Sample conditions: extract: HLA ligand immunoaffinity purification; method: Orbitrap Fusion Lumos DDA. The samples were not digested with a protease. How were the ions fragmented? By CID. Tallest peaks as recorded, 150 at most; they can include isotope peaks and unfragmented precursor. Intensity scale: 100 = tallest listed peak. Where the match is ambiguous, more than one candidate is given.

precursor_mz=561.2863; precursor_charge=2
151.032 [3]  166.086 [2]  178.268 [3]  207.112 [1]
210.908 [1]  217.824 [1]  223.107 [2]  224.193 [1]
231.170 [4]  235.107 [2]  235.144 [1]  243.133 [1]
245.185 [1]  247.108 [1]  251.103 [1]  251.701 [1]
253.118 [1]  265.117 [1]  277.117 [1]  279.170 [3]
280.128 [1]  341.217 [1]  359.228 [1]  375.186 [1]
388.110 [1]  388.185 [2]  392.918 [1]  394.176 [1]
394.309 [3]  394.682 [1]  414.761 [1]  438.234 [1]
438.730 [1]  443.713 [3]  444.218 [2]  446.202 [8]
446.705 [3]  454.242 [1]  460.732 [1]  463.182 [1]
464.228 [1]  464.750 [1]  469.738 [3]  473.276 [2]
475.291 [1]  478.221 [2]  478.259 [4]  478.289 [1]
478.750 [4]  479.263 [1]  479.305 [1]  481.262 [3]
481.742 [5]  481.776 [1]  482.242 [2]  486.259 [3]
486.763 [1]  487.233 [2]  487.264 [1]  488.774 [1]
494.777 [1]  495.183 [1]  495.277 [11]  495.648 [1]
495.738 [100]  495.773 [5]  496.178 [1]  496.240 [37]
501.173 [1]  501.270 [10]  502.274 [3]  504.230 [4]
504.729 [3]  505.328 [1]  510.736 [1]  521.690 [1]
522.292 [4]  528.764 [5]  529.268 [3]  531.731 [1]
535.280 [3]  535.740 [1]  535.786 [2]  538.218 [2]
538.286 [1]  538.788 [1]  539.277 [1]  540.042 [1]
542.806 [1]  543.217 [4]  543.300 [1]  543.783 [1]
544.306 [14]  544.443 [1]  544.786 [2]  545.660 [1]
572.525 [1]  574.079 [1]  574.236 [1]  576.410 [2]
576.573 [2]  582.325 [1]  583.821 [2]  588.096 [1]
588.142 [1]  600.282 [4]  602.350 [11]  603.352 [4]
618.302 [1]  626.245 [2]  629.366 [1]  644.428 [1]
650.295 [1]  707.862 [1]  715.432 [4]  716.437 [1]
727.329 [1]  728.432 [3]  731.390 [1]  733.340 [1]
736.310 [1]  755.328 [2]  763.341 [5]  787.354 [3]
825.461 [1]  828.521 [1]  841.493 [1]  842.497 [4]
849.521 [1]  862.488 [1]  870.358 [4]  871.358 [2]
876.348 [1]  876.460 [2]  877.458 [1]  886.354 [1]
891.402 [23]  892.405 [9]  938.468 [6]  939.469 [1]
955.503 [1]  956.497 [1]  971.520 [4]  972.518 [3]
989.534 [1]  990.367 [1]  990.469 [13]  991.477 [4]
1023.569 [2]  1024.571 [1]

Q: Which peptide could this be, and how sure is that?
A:
  M(ox)PNIQYQVI (confident, 98%)

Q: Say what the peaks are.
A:
| m/z | ion |
|---|---|
| 231.17 | y2 |
| 341.22 | y3-H2O |
| 359.23 | y3 |
| 522.29 | y4 |
| 600.28 | b5 |
| 763.34 | b6 |
| 891.40 | b7 |
| 892.41 | b7 isotope |
| 990.47 | b8 |
| 991.48 | b8 isotope |

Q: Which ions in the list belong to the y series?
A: y2, y3 and y4.

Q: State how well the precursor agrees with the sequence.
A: We calculate m/z 561.2866, so the error is -0.6 ppm.